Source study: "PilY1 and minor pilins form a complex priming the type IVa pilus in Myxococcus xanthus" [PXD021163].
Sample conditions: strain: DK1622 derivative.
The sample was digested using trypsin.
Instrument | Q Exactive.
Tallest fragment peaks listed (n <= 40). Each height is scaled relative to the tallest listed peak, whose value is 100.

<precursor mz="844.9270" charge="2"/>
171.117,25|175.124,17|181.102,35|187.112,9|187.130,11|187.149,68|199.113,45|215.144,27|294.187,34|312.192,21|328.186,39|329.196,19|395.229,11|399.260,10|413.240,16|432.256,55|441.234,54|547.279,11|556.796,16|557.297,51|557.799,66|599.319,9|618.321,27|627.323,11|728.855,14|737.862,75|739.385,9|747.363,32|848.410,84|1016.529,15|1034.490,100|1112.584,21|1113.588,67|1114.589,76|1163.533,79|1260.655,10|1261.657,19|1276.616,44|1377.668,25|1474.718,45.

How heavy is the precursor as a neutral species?
1687.839 Da = 2 × (m/z − 1.00728).

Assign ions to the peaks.
b3	312.19
b4-H2O	395.23
b4	413.24
y4	432.26
PTLE internal	441.23
y5	547.28
y6	618.32
y13-H2O++	728.86
y13++	737.86
y7	747.36
y8	848.41
y9	1034.49
y10	1163.53
y11	1276.62
y12	1377.67
y13	1474.72

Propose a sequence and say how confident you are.
TLPTLEWTEADGTVR
Probability correct: 0.99
Competing matches: none in contention

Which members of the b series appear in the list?
b3 and b4.